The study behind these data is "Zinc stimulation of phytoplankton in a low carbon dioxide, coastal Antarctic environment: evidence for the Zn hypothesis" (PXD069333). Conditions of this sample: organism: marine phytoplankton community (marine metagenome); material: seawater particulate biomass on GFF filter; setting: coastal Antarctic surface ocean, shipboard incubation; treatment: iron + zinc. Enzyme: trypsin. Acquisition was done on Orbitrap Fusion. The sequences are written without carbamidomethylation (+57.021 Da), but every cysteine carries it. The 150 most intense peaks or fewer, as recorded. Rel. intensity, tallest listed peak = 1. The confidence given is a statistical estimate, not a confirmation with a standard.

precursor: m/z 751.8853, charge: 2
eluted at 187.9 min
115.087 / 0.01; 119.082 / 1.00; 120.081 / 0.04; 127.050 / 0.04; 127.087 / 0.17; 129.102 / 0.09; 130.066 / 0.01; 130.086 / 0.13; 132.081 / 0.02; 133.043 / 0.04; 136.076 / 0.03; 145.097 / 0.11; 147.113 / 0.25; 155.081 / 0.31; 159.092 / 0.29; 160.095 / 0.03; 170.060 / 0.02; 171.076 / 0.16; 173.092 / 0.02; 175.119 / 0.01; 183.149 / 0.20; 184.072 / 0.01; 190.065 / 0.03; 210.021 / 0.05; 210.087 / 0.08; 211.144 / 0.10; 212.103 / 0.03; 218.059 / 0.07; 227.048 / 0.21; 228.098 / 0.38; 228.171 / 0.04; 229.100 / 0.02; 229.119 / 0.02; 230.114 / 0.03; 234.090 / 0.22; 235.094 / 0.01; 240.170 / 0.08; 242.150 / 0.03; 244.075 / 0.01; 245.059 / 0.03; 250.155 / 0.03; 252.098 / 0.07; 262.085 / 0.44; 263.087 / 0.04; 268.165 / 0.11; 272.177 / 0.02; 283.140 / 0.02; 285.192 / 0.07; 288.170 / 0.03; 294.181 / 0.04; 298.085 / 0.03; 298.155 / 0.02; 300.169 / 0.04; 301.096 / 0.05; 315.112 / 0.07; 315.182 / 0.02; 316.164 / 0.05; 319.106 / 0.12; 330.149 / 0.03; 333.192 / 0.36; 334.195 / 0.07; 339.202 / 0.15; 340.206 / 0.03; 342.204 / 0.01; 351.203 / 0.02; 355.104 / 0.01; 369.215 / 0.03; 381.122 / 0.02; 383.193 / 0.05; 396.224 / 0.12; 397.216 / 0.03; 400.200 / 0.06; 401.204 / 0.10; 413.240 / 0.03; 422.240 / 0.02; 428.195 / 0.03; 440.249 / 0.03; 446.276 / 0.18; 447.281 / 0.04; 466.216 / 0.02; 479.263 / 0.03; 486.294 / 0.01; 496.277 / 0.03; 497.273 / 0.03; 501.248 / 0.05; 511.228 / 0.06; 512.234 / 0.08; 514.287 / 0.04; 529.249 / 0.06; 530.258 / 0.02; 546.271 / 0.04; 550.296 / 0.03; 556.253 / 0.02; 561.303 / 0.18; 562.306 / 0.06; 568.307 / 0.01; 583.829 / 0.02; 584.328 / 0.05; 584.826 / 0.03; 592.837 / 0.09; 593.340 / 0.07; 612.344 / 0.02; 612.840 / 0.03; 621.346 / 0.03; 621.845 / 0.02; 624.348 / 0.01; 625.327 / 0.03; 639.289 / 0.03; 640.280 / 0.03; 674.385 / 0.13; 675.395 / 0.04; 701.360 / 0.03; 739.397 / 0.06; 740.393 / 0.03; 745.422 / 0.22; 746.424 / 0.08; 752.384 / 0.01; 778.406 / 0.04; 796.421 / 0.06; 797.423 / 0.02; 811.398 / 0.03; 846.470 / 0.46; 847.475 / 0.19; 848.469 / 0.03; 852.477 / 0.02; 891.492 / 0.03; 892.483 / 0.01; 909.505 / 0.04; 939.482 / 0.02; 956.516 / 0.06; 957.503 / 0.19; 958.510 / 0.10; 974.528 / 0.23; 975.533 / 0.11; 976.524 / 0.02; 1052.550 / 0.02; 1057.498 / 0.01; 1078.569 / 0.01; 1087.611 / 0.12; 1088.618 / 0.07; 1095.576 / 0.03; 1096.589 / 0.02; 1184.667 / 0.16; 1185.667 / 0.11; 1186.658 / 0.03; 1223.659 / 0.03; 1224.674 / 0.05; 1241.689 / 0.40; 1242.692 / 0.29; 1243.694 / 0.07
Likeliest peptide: TCGPLQTALDLWK
Certainty: near certain
Modified residues: only the fixed ones; Formula: C67H107N17O20S; Calculated mass: 1501.7599 Da; Error: -2.6 ppm; Matched intensity: 68%; Cleavages seen: 12 of 12; Neutral mass: 1501.756 Da; Order not shown by the fragments: none
Fragment matches: internal-GP-CO = 127.09, y1-H2O = 129.10, y1-NH3 = 130.09, Imm-C(cam) = 133.04, internal-TA-CO = 145.10, y1 = 147.11, internal-GP = 155.08, Imm-W = 159.09, Imm-W isotope = 160.10, internal-TA = 173.09, internal-PL-CO = 183.15, internal-CG-CO = 190.07, internal-PL = 211.14, internal-QT-H2O = 212.10, internal-CG = 218.06, internal-LD = 229.12, internal-QT = 230.11, a2 = 234.09, a2 isotope = 235.09, internal-LQ = 242.15, b2-H2O = 244.08, b2 = 262.09, b2 isotope = 263.09, internal-GPL = 268.17, internal-LW-CO = 272.18, internal-LW = 300.17, b3-H2O = 301.10, internal-CGP = 315.11, y2-H2O = 315.18, y2-NH3 = 316.16, b3 = 319.11, y2 = 333.19, y2 isotope = 334.20, internal-PLQ = 339.20, internal-PLQ isotope = 340.21, internal-LDL = 342.20, internal-GPLQ = 396.22, internal-TALD = 401.20, internal-ALDL = 413.24, internal-CGPL = 428.20, internal-PLQT = 440.25, y3 = 446.28, y3 isotope = 447.28, a5 = 501.25, b5-H2O = 511.23, b5 = 529.25, y4 = 561.30, y4 isotope = 562.31, y10-H2O++ = 583.83, y10-NH3++ = 584.33, y10-NH3++ isotope = 584.83, y10++ = 592.84, y10++ isotope = 593.34, y11-H2O++ = 612.34, y11-NH3++ = 612.84, y11++ = 621.35, y11++ isotope = 621.85, b6-H2O = 639.29, b6-NH3 = 640.28, y5 = 674.39, y5 isotope = 675.40, y12++ = 701.36, y6 = 745.42, y6 isotope = 746.42, y7 = 846.47, y7 isotope = 847.48, y8-H2O = 956.52, y8-NH3 = 957.50, y8-NH3 isotope = 958.51, y8 = 974.53, y8 isotope = 975.53, b10 = 1057.50, y9 = 1087.61, y9 isotope = 1088.62, y10 = 1184.67, y10 isotope = 1185.67, y11 = 1241.69, y11 isotope = 1242.69, y11 2nd isotope = 1243.69